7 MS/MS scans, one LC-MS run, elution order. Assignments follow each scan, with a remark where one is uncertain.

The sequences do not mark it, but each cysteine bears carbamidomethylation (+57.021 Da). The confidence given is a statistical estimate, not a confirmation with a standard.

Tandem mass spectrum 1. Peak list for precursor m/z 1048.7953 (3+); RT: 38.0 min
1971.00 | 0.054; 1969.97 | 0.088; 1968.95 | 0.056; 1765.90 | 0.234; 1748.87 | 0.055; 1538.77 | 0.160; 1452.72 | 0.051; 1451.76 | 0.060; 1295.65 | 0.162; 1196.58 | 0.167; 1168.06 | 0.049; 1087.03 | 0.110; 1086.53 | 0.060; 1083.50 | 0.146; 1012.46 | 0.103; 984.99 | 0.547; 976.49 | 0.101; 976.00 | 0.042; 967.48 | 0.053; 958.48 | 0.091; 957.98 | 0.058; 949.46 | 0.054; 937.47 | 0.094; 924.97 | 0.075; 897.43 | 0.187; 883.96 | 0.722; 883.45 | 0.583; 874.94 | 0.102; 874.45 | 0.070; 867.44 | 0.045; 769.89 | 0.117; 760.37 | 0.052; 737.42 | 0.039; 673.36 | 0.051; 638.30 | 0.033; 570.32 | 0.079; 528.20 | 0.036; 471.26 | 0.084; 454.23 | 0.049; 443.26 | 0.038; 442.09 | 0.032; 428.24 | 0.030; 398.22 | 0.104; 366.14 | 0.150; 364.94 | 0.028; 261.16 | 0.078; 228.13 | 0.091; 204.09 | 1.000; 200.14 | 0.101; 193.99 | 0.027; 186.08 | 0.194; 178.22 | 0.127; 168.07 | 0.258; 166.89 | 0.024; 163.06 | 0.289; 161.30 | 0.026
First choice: N(HexNAc2Hex6)ISGVVLADHSGAFHNK (confidence 0.90)
Modifications: an N-glycan of composition HexNAc2Hex6 on N1; Theoretical neutral mass: 3143.3664 Da
Matched peaks:
168.07  ox HexNAc-2H2O
186.08  ox HexNAc-H2O
200.14  a(2)
204.09  ox HexNAc
228.13  b(2)
261.16  y(2)
366.14  ox HexHexNAc
398.22  y(3)
443.26  a(5)
454.23  b(5)-NH3
471.26  b(5)
570.32  b(6)
737.42  b(8)-NH3
760.37  y(7)
769.89  y(15) 2+
883.45  Y0 2+
883.96  Y0 2+ M+1
897.43  y(8)
984.99  Y1 2+
1012.46  y(9)
1083.50  y(10)
1086.53  Y2 2+
1087.03  Y2 2+ M+1
1196.58  y(11)
1295.65  y(12)
1538.77  y(15)
1765.90  Y0

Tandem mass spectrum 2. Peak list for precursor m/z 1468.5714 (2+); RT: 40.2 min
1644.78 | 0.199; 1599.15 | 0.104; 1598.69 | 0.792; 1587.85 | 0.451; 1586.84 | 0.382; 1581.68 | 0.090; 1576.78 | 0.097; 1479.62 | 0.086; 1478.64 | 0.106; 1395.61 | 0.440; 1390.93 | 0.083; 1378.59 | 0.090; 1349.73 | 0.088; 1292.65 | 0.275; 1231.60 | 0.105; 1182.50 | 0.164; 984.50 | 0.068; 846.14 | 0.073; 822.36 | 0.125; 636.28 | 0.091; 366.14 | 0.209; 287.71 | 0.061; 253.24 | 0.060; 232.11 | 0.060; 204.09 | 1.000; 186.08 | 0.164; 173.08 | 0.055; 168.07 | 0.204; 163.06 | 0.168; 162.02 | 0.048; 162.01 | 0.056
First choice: N(HexNAc2Hex7)VSCLWCNTNK (confidence 0.90)
Modifications: an N-glycan of composition HexNAc2Hex7 on N1; Theoretical neutral mass: 2935.1356 Da
Matched peaks:
168.07  ox HexNAc-2H2O
186.08  ox HexNAc-H2O
204.09  ox HexNAc
366.14  ox HexHexNAc
636.28  y(5)
822.36  y(6)
1182.50  y(9)
1395.61  Y0
1598.69  Y1

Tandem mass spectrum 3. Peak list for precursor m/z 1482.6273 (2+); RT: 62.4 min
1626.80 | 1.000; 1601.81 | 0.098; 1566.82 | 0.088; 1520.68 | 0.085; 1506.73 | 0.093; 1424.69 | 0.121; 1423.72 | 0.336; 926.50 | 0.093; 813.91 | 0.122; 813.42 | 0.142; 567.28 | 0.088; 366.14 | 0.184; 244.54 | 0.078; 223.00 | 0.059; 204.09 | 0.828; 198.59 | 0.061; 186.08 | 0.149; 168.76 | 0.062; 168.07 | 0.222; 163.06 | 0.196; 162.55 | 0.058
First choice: AGPN(HexNAc2Hex7)GTLFVADAYK (confidence 0.90)
Modifications: an N-glycan of composition HexNAc2Hex7 on N4; Theoretical neutral mass: 2963.2428 Da
Matched peaks:
168.07  ox HexNAc-2H2O
186.08  ox HexNAc-H2O
204.09  ox HexNAc
366.14  ox HexHexNAc
567.28  y(5)
813.42  y(7)
813.91  Y1 2+
926.50  y(8)
1423.72  Y0
1626.80  Y1

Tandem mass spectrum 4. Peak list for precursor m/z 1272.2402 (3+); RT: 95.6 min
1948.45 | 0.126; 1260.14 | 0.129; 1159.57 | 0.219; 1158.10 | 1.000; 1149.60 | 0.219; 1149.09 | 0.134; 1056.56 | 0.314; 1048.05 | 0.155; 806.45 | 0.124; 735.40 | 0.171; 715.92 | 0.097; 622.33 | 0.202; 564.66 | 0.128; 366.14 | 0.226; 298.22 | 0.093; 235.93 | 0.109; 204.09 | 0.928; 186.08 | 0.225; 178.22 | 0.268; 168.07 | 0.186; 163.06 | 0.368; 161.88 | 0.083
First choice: none found

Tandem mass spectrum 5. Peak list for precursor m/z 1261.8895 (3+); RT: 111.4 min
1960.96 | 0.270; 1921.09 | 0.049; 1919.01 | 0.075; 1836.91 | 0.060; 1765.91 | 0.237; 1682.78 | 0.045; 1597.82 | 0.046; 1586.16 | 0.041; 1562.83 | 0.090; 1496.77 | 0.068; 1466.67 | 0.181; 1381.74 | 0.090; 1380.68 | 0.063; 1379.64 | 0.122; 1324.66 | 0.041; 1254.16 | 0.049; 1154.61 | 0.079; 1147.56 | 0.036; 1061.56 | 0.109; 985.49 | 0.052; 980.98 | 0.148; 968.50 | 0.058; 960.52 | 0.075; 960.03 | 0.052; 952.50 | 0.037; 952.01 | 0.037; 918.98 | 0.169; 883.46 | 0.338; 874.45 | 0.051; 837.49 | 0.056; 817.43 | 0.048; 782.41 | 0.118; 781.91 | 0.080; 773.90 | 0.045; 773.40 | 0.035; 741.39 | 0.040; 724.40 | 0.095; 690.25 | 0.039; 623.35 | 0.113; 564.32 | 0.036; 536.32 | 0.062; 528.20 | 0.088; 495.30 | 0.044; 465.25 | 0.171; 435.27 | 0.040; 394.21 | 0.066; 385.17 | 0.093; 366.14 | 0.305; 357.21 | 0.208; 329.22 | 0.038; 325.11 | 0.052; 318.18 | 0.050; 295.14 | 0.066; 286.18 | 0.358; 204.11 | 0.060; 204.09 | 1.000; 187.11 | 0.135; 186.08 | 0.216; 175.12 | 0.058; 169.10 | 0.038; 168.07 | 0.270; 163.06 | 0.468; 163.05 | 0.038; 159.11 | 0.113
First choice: SVVAPATDGGLN(HexNAc2Hex9)LTSTFLR (confidence 0.90)
Modifications: an N-glycan of composition HexNAc2Hex9 on N12; Theoretical neutral mass: 3782.6502 Da
Matched peaks:
159.11  a(2)
168.07  ox HexNAc-2H2O
169.10  b(2)-H2O
175.12  y(1)
186.08  ox HexNAc-H2O
187.11  b(2)
204.09  ox HexNAc
286.18  b(3)
357.21  b(4)
366.14  ox HexHexNAc
385.17  internal-PATD
435.27  y(3)
528.20  ox Hex2HexNAc
536.32  y(4)
623.35  y(5)
724.40  y(6)
741.39  b(8)
773.40  y(15)-NH3 2+
773.90  y(15)-NH3 2+ M+1
781.91  y(15) 2+
782.41  y(15) 2+ M+1
817.43  y(16) 2+
837.49  y(7)
960.03  Y0 2+
968.50  b(11)
1061.56  Y1 2+
1562.83  y(15)
1919.01  Y0

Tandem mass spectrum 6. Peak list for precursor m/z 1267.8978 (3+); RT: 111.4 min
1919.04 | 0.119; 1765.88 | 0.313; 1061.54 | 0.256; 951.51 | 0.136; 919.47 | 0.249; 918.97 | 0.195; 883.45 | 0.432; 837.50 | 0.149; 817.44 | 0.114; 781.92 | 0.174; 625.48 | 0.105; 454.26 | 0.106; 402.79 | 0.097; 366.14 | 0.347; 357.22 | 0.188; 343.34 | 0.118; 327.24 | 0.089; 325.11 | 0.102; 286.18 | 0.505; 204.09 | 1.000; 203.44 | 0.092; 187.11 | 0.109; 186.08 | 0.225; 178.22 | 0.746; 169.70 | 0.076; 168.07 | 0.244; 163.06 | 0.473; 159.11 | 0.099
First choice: SVVAPATDGGLNLTSTFLR, glycosylated (about 1882 Da of glycan, composition uncertain), taking the precursor as the M+1 isotope peak (confidence 0.90)
Matched peaks:
159.11  a(2)
168.07  ox HexNAc-2H2O
186.08  ox HexNAc-H2O
187.11  b(2)
204.09  ox HexNAc
286.18  b(3)
357.22  b(4)
366.14  ox HexHexNAc
454.26  b(5)
781.92  y(15) 2+
817.44  y(16) 2+
837.50  y(7)
951.51  y(8)
1061.54  Y1 2+
1919.04  Y0

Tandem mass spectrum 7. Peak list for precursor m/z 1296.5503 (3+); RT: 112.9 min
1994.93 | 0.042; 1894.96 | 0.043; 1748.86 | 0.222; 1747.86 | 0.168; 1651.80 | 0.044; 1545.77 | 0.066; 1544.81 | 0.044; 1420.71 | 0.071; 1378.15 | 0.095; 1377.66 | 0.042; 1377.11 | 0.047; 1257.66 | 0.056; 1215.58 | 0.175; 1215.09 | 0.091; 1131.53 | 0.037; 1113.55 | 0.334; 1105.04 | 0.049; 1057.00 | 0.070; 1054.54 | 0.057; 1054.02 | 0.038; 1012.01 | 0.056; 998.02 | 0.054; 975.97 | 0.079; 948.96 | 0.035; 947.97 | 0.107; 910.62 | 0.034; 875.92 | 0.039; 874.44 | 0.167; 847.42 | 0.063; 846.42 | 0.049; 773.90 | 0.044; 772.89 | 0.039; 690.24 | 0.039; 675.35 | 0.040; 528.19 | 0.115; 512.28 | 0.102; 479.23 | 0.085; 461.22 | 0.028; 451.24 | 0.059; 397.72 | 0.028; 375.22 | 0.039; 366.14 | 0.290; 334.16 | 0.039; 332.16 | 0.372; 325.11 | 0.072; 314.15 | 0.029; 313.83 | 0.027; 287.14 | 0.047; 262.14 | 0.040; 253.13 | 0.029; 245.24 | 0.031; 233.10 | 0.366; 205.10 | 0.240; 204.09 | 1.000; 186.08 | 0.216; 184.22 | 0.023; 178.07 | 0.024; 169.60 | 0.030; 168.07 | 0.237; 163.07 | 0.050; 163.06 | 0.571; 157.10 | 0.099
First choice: TMVFPVMYLN(HexNAc2Hex9)ESVHIDK (confidence 0.90)
Modifications: an N-glycan of composition HexNAc2Hex9 on N10; Theoretical neutral mass: 3886.6296 Da
Matched peaks:
168.07  ox HexNAc-2H2O
186.08  ox HexNAc-H2O
204.09  ox HexNAc
205.10  a(2)
233.10  b(2)
262.14  y(2)
314.15  b(3)-H2O
332.16  b(3)
366.14  ox HexHexNAc
375.22  y(3)
451.24  a(4)
461.22  b(4)-H2O
479.23  b(4)
512.28  y(4)
528.19  ox Hex2HexNAc
675.35  b(6)
772.89  y(13) 2+
846.42  y(14) 2+
1012.01  Y0 2+
1054.54  y(9)
1113.55  Y1 2+
1215.09  Y2 2+

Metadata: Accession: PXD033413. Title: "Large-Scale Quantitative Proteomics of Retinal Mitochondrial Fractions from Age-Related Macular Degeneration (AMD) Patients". The specimen is from Homo sapiens. Recorded for this sample: material: retinal pigment epithelium, organelle-enriched fraction; clinical group: early AMD (Minnesota Grading System stage 2). Proteolysis: trypsin. Run on Orbitrap Fusion Lumos.